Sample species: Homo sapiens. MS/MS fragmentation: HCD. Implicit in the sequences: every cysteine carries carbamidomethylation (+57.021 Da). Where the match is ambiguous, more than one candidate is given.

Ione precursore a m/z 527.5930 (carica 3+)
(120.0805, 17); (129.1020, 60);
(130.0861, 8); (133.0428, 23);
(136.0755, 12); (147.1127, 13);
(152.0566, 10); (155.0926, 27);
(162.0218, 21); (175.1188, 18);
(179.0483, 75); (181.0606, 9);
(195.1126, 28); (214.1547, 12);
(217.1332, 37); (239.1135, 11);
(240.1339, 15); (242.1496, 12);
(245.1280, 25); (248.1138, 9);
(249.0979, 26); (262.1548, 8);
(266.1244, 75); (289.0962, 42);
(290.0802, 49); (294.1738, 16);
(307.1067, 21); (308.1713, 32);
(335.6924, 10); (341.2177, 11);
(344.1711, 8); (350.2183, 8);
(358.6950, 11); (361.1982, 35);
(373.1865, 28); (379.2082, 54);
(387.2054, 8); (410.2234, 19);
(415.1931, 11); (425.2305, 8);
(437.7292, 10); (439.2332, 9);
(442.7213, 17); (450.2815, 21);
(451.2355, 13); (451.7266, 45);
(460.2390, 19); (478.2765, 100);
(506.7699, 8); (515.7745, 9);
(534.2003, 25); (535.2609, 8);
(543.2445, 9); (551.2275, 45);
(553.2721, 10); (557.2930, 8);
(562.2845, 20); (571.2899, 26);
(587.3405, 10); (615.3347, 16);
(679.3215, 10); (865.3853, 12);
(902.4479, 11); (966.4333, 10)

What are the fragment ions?
179.0483,y1 +C
307.1067,y2 +Q
551.2275,y4 +PF
679.3215,y5 +K
865.3853,y7 +GE
966.4333,y8 +T
266.1244,b2 +HQ
379.2082,b3 +L
478.2765,b4 +V
615.3347,b5 +H
308.1713,b5^2
358.6950,b6^2 +T
387.2054,b7^2 +G
902.4479,b8 +E
451.7266,b8^2
515.7745,b9^2 +K
289.0962,y2-18
290.0802,y2-17
534.2003,y4-17
543.2445,y9-18^2
248.1138,b2-18
249.0979,b2-17
361.1982,b3-18
442.7213,b8-18^2
506.7699,b9-18^2
450.2815,a4
587.3405,a5
214.1547,int. QL-28
217.1332,int. PF-28
239.1135,int. HT
242.1496,int. QL
245.1280,int. PF
341.2177,int. QLV
350.2183,int. LVH
373.1865,int. PFQ
120.0805,imm. F
133.0428,imm. C(cam)

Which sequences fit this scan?
- HQLVHTGEKPFQC	0.99

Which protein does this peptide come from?
Transcriptional repressor protein YY1 (YY1, P25490), residues 343 to 355; number of other genes with the same peptide: 1.

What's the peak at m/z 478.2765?
Assignment for m/z 478.2765: b4, i.e. the first 4 residues (HQLV), charge 1+.

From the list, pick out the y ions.
y1, y2, y4, y5, y7 and y8.